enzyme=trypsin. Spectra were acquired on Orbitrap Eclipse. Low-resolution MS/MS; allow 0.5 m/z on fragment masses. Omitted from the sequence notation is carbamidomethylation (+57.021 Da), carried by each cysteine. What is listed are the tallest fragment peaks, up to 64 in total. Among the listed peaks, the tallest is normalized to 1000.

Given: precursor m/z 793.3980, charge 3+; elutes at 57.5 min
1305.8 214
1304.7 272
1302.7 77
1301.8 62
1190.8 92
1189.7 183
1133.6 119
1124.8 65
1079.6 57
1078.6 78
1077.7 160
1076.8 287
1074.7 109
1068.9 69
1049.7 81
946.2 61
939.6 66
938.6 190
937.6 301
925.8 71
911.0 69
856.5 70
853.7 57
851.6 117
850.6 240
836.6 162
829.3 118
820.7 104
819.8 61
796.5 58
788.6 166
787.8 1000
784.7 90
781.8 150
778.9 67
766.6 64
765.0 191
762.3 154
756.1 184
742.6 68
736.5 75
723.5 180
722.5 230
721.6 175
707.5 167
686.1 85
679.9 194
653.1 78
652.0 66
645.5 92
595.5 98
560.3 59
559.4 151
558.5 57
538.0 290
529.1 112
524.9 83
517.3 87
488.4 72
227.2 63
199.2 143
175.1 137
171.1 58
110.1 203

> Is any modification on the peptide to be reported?
Negative.

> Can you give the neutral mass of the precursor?
2377.172 Da, i.e. (m/z − 1.00728) × 3.

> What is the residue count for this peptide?
20 residues in total.

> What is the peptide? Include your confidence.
{"LLDENRDGYIDHSQYATLVR": 0.99}

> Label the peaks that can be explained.
parent-H2O+++ at 787.8, y8 at 937.6, y9++ at 538.0, y18++ at 1076.8, b11 at 1304.7, y7 at 850.6, y6 at 722.5, b11 isotope at 1305.8, Imm-H at 110.1, y17+++ at 679.9, b13++ at 765.0, y8 isotope at 938.6, b13-H2O++ or y19+++ at 756.1, y10 or b10 at 1189.7, b12++ at 721.6, y13++ at 762.3, y5 at 559.4, a2 at 199.2, y1 at 175.1, b14++ at 829.3, y7 isotope at 851.6, y9 at 1074.7, y10++ or b10++ at 595.5, b11++ at 653.1, y11 at 1302.7, y4 at 488.4, b7 at 856.5, y11++ at 652.0, b2 at 227.2, y5 isotope at 560.3

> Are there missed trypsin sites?
1, namely after R6.

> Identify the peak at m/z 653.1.
The ion b11++ gives the peak at m/z 653.1; it corresponds to the first 11 residues (LLDENRDGYID), charge 2+.

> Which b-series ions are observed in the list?
b2, b7, b11, b12, b13 and b14.